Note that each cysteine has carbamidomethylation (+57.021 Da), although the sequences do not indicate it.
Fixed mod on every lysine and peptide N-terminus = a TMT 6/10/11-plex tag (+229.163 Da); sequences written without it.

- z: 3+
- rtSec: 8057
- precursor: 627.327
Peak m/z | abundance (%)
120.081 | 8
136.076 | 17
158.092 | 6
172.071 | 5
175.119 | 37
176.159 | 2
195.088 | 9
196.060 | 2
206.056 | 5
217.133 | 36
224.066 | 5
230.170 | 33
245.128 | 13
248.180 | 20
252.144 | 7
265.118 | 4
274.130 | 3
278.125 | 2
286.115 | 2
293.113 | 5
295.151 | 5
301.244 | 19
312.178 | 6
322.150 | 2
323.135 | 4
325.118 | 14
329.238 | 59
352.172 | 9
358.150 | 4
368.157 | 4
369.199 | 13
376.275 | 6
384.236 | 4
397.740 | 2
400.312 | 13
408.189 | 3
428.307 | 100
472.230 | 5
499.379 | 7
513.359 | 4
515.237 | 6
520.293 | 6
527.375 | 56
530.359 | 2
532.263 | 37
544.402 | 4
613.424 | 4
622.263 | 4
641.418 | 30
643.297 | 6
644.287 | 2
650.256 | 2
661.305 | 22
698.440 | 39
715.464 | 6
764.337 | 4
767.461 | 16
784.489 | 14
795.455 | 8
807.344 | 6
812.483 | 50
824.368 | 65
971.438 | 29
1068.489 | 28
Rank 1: VVVNGNPFYEYGHR
How sure: almost certain, 99%
Modifications: only the fixed ones
Protein match: Galectin-4 (LGALS4, P56470)
Residues: 114-127
Taxon: Homo sapiens
Neutral mass: 1878.959 Da
Fragment assignments:
imm(F) 120.081
imm(Y) 136.076
y1-17 158.092
int(NG) 172.071
y1 175.119
int(GH) 195.088
int(PF-28) 217.133
intact tag 230.170
int(PF) 245.128
int(YE-28) 265.118
int(NGN) 286.115
int(YE) 293.113
y2-17 295.151
a1 301.244
y2 312.178
y5-18^2 322.150
b1 329.238
y3-17 352.172
int(YGH) 358.150
y3 369.199
a2 400.312
int(PFY) 408.189
b2 428.307
a3 499.379
y4-17 515.237
b3 527.375
y4 532.263
a4 613.424
b4 641.418
y5-18 643.297
y5 661.305
b5 698.440
a6 784.489
b6-17 795.455
y6-17 807.344
b6 812.483
y6 824.368
y7 971.438
y8 1068.489

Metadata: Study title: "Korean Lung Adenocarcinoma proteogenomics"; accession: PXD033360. Taxonomy: Homo sapiens. Recorded for this sample: material: lung tissue; clinical group: never-smoker lung adenocarcinoma without EGFR or ALK alteration; extract: tryptic peptides, high-pH reversed-phase fraction, global proteome; fraction: 2. Protein cleavage by trypsin. The instrument in this experiment was Q Exactive; ions were fragmented by HCD.